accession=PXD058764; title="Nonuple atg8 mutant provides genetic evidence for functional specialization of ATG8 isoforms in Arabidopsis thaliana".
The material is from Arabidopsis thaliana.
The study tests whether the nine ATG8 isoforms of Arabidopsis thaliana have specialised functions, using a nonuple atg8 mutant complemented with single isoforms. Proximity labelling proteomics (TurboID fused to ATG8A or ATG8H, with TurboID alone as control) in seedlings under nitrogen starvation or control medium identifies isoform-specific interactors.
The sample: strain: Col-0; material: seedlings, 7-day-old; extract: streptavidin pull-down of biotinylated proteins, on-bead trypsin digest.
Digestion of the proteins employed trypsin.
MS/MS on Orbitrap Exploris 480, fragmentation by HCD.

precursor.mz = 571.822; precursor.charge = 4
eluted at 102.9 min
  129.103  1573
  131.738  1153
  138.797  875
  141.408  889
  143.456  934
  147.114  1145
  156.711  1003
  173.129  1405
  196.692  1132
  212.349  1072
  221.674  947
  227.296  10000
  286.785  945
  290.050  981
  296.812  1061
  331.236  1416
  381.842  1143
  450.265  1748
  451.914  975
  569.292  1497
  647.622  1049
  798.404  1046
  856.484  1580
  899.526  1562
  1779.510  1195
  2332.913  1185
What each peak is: 147.114 y1+, 331.236 y3+, 899.526 y9+, 450.265 y9++, 856.484 b8+, 129.103 y1-H2O+
Likeliest peptide: KLEELGSVLTSLDPGDSIVIAK
Confidence in the match: uncertain, 60%
Neutral mass: 2283.259 Da